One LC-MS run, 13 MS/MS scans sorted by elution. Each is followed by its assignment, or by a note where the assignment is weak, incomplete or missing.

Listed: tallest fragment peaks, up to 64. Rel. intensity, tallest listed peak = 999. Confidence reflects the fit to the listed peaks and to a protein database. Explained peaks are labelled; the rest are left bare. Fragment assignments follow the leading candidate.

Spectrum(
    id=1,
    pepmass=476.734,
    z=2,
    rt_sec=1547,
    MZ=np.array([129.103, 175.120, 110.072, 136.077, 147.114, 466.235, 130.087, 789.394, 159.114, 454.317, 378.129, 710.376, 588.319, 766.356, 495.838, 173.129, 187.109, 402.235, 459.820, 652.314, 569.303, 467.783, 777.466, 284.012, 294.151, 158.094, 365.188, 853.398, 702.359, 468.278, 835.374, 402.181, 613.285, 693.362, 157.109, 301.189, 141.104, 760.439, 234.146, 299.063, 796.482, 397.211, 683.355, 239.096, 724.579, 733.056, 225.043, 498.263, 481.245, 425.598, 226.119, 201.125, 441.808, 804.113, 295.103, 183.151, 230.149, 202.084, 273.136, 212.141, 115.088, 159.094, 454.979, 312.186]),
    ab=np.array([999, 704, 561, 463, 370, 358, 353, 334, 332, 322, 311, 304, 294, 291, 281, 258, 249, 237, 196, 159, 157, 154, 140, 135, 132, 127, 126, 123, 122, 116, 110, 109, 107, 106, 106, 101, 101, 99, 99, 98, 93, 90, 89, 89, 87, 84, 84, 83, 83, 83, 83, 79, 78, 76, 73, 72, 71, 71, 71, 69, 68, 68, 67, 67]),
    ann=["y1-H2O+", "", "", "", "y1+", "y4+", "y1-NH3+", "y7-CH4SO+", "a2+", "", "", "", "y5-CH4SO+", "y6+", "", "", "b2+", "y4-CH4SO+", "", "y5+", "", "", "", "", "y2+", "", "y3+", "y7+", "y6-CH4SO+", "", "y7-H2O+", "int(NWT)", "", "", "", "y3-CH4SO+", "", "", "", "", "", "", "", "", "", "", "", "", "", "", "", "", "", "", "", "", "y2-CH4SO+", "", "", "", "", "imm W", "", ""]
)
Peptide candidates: {"VSNWTAM[Oxidation]K": 0.99}
Modified residues: oxidation on M7; Matched intensity: 42%; Cleavages seen: 7 of 7; Protein's organism: Homo sapiens; Observed mass: 951.453 Da; Stretches of unproven order: none

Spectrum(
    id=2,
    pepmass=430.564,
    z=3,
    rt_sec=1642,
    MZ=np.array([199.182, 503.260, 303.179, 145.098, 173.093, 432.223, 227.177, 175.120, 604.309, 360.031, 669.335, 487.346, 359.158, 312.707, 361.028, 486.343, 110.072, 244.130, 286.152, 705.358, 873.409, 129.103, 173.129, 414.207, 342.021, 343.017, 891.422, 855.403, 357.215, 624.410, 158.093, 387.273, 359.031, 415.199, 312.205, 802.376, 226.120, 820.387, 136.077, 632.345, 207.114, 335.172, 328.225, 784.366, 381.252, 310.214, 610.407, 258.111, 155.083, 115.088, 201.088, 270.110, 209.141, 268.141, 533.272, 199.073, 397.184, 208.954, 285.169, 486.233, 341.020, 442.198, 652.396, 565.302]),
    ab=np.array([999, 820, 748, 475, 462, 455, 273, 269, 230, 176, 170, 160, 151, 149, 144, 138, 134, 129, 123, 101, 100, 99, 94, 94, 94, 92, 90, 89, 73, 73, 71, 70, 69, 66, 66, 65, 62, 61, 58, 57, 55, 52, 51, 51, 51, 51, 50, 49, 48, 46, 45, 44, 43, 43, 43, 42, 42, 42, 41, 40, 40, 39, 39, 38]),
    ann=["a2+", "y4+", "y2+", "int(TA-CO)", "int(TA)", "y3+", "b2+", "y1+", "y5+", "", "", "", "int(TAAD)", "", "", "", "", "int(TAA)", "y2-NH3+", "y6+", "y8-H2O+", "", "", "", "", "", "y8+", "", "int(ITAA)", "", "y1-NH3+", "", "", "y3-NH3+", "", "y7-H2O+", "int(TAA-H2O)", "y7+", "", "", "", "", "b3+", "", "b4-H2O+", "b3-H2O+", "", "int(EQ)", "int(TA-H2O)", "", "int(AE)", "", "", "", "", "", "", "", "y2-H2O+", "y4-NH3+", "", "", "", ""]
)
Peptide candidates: {"LITAADTTAEQR": 0.99}
Modified residues: none; Matched intensity: 69%; Cleavages seen: 10 of 11; Protein's organism: Homo sapiens; Observed mass: 1288.670 Da; Stretches of unproven order: none

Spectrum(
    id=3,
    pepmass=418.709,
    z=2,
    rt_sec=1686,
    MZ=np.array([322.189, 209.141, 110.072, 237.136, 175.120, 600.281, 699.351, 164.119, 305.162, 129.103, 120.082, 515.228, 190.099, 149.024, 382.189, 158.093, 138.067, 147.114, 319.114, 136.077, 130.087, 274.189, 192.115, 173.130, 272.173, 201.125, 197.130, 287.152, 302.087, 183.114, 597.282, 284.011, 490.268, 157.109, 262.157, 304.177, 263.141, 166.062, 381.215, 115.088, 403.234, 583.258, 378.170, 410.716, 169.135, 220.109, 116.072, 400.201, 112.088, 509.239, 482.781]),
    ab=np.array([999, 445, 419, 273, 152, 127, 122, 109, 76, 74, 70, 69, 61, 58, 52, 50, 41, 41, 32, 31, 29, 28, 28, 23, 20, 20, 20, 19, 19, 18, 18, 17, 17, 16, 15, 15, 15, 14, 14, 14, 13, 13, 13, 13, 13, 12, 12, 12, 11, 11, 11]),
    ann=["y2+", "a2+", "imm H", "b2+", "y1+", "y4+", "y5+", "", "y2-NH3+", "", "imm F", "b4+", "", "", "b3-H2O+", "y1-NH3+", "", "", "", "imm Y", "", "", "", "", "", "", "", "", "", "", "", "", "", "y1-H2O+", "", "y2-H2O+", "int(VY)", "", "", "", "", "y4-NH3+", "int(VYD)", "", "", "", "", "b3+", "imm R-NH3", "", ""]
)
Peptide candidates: {"HVYDFR": 0.98}
Modified residues: none; Matched intensity: 78%; Cleavages seen: 5 of 5; Protein's organism: Homo sapiens; Observed mass: 835.403 Da; Stretches of unproven order: none

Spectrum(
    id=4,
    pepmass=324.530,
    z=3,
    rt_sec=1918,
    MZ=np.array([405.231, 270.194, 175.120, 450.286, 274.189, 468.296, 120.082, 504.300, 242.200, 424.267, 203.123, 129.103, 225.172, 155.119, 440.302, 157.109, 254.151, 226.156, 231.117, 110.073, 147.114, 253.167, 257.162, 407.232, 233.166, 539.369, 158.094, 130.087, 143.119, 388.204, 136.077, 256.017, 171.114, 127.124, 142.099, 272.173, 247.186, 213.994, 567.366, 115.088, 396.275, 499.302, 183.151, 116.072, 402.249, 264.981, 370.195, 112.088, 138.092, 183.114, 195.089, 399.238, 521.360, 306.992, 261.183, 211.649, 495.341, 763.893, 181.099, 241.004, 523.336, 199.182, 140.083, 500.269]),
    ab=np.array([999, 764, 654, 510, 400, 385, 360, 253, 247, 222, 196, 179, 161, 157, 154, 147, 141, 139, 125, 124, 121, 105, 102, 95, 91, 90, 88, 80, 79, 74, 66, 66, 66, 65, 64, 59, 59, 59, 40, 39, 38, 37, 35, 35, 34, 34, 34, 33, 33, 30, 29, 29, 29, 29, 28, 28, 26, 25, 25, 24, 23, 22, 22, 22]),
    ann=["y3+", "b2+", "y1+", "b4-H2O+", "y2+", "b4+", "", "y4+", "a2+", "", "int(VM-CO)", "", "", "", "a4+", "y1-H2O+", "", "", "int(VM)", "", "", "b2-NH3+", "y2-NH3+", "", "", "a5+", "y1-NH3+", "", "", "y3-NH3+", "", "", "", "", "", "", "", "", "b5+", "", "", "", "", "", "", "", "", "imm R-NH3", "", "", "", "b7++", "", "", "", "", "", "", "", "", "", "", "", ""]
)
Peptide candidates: {"RLPTVMVR": 0.90}
Modified residues: none; Matched intensity: 63%; Cleavages seen: 5 of 7; Protein's organism: Homo sapiens; Observed mass: 970.568 Da; Stretches of unproven order: R1-L2, P3-T4

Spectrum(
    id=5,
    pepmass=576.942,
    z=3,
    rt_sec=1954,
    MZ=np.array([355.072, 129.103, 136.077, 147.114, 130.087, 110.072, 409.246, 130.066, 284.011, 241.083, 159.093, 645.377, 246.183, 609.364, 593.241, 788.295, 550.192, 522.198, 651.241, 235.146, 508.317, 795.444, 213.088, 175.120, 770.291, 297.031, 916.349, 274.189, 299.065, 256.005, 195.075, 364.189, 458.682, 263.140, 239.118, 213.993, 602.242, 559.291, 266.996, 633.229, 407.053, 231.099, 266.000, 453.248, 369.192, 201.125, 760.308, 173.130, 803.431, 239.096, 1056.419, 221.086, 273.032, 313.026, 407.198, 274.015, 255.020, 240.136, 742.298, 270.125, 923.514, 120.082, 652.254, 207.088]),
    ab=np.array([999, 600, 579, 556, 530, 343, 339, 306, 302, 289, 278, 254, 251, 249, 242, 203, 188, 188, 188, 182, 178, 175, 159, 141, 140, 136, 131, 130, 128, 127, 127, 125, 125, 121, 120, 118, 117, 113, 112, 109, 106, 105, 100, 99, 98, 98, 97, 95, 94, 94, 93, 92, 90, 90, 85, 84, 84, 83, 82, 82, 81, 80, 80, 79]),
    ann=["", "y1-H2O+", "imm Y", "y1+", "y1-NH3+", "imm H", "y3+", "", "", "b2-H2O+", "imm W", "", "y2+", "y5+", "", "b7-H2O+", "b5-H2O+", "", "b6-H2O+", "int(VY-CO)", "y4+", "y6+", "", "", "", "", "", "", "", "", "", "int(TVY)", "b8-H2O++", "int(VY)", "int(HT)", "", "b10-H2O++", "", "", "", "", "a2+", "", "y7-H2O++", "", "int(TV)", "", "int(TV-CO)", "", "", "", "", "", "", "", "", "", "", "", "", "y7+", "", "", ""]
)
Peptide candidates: {"EEDGHTHQWTVYVK": 0.99}
Modified residues: none; Matched intensity: 52%; Cleavages seen: 7 of 13; Protein's organism: Homo sapiens; Observed mass: 1727.804 Da; Stretches of unproven order: E1-H7

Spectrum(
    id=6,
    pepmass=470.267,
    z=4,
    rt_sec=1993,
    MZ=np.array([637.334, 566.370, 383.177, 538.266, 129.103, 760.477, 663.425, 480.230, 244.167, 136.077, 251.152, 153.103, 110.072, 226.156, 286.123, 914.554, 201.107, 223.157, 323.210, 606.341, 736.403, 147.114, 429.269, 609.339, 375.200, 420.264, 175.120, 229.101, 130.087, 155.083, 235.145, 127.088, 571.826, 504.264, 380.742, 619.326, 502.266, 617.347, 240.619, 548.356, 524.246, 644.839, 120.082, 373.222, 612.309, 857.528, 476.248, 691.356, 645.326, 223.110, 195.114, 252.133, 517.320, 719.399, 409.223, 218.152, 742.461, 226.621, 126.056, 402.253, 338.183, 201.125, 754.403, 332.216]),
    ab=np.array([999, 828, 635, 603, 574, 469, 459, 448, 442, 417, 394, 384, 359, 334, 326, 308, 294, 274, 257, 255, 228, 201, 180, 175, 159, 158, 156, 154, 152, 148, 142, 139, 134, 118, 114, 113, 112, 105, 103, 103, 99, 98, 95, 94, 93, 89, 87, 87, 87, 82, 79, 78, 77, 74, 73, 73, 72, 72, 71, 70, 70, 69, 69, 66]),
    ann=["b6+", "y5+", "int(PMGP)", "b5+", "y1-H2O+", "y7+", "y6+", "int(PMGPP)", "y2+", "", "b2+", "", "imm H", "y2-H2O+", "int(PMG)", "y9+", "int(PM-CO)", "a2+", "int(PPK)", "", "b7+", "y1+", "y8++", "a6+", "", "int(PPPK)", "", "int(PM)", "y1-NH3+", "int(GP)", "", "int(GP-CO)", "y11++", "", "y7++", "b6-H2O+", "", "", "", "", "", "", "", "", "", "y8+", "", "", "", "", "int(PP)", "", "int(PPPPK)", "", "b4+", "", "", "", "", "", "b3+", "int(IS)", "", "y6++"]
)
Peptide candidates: {"HISAEVVPMGPPPPPKPK": 0.99}
Modified residues: none; Matched intensity: 75%; Cleavages seen: 13 of 17; Protein's organism: Homo sapiens; Observed mass: 1877.039 Da; Stretches of unproven order: H1-I2, P8-M9, P14-K16

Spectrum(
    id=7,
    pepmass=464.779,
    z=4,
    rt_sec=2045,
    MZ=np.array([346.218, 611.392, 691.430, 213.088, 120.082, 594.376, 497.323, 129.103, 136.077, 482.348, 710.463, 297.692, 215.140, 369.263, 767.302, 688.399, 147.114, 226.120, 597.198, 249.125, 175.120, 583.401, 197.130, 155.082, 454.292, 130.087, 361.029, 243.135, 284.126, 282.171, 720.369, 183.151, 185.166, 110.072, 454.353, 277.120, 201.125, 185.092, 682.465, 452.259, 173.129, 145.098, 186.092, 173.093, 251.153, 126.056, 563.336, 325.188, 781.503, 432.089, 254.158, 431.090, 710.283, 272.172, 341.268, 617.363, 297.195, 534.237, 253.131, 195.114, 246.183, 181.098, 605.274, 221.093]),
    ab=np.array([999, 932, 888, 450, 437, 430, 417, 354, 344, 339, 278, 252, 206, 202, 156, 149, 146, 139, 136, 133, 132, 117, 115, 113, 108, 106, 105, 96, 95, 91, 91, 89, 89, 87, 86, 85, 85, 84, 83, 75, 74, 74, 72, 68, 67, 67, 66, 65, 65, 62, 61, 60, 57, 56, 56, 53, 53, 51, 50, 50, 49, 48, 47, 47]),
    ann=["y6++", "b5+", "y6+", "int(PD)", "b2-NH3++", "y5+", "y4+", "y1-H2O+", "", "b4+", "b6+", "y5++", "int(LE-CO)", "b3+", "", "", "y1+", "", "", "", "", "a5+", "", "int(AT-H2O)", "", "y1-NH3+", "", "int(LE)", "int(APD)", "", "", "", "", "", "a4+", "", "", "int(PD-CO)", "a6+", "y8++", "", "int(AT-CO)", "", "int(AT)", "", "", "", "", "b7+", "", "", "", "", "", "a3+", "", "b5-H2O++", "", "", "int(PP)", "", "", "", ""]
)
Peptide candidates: {"RVLLEVATAPDPPPRPK": 0.99}
Modified residues: none; Matched intensity: 70%; Cleavages seen: 10 of 16; Protein's organism: Homo sapiens; Observed mass: 1855.087 Da; Stretches of unproven order: R1-L3, T8-A9, P10-D11, P14-P16

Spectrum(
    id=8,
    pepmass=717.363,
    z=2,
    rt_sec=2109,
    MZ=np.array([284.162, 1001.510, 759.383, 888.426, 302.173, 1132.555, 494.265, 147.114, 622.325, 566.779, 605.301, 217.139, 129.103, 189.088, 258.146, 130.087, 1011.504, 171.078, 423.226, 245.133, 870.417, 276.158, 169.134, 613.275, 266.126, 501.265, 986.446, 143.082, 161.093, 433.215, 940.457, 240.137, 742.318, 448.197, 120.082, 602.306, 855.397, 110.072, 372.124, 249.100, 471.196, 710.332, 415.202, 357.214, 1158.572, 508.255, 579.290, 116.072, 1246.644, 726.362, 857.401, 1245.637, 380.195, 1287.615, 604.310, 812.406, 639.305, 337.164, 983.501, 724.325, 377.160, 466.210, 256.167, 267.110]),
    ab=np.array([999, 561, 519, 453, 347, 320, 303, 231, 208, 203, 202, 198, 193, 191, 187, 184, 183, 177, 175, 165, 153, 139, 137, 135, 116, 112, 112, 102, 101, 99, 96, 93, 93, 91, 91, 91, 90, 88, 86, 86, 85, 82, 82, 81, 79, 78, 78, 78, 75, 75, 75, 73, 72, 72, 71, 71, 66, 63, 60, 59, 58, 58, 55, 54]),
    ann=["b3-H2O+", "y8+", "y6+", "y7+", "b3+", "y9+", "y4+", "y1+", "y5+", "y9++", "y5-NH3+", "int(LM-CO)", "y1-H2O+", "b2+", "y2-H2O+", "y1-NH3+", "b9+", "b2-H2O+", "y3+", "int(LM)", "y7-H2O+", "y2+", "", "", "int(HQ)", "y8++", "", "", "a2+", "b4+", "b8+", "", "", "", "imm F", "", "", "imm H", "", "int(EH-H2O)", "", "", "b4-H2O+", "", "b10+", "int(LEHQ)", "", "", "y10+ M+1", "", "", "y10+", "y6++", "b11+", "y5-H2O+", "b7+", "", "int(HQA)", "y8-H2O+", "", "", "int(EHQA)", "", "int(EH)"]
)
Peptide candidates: {"STLMLEHQAFEK": 0.99}
Modified residues: none; Matched intensity: 81%; Cleavages seen: 10 of 11; Protein's organism: Homo sapiens; Observed mass: 1432.711 Da; Stretches of unproven order: S1-T2

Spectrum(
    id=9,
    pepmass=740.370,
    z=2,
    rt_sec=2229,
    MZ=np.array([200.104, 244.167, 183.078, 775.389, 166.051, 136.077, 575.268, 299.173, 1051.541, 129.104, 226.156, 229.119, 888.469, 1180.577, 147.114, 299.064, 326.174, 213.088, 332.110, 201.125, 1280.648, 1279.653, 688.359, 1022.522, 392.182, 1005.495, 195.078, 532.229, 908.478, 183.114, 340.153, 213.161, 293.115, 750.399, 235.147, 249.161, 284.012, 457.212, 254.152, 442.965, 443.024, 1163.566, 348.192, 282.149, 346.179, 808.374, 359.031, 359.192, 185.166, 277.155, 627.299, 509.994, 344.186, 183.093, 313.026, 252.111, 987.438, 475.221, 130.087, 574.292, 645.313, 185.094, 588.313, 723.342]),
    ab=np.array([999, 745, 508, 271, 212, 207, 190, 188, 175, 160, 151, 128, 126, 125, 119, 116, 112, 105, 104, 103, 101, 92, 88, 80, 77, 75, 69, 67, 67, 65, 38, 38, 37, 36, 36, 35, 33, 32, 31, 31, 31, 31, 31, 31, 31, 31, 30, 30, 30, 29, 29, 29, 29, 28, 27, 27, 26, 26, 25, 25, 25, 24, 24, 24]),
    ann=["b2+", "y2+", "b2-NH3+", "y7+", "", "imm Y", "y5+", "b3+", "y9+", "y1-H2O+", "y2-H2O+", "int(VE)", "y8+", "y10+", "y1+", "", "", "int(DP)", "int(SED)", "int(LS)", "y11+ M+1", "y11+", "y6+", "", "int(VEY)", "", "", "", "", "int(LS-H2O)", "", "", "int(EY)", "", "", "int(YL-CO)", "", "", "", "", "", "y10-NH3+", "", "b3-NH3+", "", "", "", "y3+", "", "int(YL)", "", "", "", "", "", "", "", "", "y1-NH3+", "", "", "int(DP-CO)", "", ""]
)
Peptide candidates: {"AQVEYLSISEDPK picked at isotope +1": 0.90}
Modified residues: none; Matched intensity: 76%; Cleavages seen: 10 of 12; Protein's organism: Homo sapiens; Observed mass: 1478.725 Da (M+1 peak); Stretches of unproven order: A1-Q2, S9-E10

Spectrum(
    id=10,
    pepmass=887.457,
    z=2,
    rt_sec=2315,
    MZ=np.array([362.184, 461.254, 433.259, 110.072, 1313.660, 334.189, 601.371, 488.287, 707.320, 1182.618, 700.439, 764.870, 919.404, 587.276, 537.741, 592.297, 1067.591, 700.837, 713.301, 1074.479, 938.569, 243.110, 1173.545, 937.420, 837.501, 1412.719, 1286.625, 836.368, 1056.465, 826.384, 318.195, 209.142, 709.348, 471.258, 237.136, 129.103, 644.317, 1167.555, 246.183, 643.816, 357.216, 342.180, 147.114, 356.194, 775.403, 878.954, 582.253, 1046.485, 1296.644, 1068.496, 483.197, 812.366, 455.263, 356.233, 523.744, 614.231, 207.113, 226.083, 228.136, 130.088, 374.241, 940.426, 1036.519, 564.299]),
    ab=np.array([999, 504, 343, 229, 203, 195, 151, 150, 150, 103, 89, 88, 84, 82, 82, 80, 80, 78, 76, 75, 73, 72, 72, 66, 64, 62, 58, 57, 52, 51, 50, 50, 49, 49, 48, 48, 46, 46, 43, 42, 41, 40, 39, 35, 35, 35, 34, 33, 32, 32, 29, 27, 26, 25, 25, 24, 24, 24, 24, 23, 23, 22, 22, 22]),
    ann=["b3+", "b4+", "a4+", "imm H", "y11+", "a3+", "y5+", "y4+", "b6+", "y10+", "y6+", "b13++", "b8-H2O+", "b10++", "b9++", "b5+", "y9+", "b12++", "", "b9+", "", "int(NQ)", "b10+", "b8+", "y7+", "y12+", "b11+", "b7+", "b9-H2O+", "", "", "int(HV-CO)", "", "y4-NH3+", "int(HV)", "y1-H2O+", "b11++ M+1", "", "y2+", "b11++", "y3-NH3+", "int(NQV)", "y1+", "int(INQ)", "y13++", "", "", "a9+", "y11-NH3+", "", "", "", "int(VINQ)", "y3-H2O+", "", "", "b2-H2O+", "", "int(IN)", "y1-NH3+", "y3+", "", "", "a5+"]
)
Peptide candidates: {"[Gln->pyro-Glu]-QLHVMDETHVINQVK": 0.99}
Modified residues: cyclisation to pyroglutamate on the N-terminus; Matched intensity: 89%; Cleavages seen: 13 of 14; Protein's organism: Homo sapiens; Observed mass: 1772.899 Da; Stretches of unproven order: Q1-L2

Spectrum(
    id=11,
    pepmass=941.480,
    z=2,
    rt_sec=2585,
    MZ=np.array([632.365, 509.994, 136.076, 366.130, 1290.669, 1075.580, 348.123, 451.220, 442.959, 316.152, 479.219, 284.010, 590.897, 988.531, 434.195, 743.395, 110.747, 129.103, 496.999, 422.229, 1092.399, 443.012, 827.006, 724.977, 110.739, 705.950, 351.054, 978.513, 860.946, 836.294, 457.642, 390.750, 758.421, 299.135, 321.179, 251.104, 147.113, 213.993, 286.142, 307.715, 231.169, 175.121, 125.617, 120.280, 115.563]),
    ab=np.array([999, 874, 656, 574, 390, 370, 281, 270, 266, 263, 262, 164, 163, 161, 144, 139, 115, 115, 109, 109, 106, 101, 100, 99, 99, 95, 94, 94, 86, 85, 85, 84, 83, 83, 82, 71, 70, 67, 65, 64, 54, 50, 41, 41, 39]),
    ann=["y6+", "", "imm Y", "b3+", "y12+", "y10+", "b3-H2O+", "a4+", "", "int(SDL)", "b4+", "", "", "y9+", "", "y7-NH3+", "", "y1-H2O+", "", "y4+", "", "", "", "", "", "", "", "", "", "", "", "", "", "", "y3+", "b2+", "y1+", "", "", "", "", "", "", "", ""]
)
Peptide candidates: {"YSDLLSQSLN[Deamidated]QPLTSSK": 0.80, "YSDLLSQSLNQ[Deamidated]PLTSSK": 0.20}
Same sequence; the site is what is uncertain.
Protein's organism: Homo sapiens; Observed mass: 1880.945 Da

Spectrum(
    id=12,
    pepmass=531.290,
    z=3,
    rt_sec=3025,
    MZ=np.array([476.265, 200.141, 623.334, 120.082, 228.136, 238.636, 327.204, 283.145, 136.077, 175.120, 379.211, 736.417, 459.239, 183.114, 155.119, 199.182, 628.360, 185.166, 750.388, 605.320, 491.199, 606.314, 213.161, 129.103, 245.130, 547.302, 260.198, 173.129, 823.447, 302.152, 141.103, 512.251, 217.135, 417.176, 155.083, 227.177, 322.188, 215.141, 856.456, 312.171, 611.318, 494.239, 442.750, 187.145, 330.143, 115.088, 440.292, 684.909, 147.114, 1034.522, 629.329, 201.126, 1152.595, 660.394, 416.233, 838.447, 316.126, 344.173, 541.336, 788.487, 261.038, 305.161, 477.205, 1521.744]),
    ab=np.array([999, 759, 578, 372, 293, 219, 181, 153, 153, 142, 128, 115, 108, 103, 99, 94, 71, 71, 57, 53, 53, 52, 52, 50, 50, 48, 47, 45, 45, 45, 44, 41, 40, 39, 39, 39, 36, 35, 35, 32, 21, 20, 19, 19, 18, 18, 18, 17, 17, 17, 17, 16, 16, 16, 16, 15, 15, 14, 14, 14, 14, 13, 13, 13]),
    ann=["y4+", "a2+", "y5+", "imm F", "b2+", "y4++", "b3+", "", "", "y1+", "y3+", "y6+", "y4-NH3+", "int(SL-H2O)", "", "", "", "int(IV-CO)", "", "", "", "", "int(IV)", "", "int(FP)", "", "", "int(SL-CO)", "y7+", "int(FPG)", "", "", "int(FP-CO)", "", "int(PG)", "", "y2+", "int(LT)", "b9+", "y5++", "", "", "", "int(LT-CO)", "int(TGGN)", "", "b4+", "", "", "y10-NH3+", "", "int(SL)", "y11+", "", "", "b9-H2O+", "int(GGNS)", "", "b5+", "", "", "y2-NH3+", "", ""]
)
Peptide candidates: {"NIVLTGGNSLFPGFR": 0.90}
Modified residues: none; Matched intensity: 78%; Cleavages seen: 11 of 14; Protein's organism: Homo sapiens; Observed mass: 1590.848 Da; Stretches of unproven order: N1-I2, G6-N8

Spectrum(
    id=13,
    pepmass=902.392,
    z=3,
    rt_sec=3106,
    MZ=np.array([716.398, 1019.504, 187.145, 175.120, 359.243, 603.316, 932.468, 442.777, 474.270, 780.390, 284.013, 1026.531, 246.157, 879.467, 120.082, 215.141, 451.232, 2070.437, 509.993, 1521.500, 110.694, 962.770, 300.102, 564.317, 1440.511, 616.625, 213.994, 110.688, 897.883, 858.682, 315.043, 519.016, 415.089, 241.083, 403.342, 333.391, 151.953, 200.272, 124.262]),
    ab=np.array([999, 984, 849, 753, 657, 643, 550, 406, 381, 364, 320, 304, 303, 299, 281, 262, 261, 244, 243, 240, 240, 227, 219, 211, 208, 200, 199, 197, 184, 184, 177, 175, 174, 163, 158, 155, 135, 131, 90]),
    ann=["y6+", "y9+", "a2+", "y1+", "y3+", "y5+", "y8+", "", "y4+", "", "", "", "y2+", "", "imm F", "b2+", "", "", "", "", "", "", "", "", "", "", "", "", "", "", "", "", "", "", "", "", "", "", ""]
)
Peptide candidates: {"TLEEEEM[Oxidation]MEGETNFSSEIEDLAR": 0.45, "TLEEEEMM[Oxidation]EGETNFSSEIEDLAR": 0.45}
Same sequence; the site is what is uncertain.
Protein's organism: Homo sapiens; Observed mass: 2704.154 Da

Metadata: The sample under study is from Homo sapiens. Protein digestion was performed with trypsin. Peptides were fragmented with HCD.